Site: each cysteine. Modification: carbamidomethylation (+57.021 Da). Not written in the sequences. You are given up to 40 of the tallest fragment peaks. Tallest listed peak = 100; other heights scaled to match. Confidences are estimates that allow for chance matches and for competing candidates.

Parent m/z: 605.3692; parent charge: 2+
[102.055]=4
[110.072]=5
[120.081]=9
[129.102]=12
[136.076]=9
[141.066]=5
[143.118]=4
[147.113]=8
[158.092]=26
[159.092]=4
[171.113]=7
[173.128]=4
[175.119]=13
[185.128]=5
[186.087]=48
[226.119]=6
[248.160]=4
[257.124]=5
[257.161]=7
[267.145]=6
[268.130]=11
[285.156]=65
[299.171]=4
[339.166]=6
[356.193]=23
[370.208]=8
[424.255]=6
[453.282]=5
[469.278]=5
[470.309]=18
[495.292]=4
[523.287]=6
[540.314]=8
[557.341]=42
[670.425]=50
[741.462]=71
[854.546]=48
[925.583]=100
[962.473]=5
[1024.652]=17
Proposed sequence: NAVALALSPVVR, probability 0.99
PTMs: none
Elemental formula: C54H96N16O15
Monoisotopic mass: 1208.7241 Da
Intensity explained: 85%
Bonds covered: 8 of 11
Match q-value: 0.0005
Order taken from the database: N1-A2, P9-V11
Marked peaks: y1 +R = 175.119; y4 +PVV = 470.309; y5 +S = 557.341; y6 +L = 670.425; y7 +A = 741.462; y8 +L = 854.546; y9 +A = 925.583; y10 +V = 1024.652; b2 +NA = 186.087; b3 +V = 285.156; b4 +A = 356.193; b5 +L = 469.278; b6 +A = 540.314; y4-NH3 = 453.282; b3-H2O = 267.145; b3-NH3 = 268.130; b4-NH3 = 339.166; b6-NH3 = 523.287; a2 = 158.092; a3 = 257.161; internal AV-CO = 143.118; internal AV = 171.113; internal AL = 185.128

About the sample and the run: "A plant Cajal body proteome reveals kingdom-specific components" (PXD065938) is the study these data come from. The origin of the sample is Nicotiana benthamiana. The protease here was trypsin. Processing: isotope clusters collapsed and converted to charge 1; other peaks left as measured.